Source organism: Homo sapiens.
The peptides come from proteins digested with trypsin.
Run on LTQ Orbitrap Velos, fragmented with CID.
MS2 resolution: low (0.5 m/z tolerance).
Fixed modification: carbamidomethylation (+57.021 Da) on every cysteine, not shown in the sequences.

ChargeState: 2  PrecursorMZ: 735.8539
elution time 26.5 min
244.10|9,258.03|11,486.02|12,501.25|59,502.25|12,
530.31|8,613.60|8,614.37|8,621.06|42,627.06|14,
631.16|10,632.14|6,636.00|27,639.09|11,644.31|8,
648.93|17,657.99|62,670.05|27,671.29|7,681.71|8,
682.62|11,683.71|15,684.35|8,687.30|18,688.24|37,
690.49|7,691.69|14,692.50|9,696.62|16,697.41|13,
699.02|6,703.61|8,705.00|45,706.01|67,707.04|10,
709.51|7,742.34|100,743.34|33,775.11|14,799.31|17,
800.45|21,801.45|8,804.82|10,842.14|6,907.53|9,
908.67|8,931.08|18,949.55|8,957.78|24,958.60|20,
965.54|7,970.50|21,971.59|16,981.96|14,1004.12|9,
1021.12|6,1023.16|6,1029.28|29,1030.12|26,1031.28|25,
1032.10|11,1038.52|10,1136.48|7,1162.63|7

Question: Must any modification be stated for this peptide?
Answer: None to report.

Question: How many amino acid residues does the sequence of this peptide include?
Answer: The peptide has 12 residues.

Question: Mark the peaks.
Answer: {"244.10": "y2", "501.25": "y4", "1038.52": "y9", "742.34": "b6", "970.50": "b8", "614.37": "y5-H2O or b10++", "502.25": "y4 isotope", "743.34": "b6 isotope", "971.59": "b8 isotope"}

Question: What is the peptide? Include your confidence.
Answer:
1) LRYHGDPMPCPK (confidence 0.98)

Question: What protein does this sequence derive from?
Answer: Complement C1s subcomponent (C1S, P09871), residues 285 to 296.

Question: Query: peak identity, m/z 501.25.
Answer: The signal at m/z 501.25 corresponds to y4, namely the last 4 residues (PCPK), charge 1+.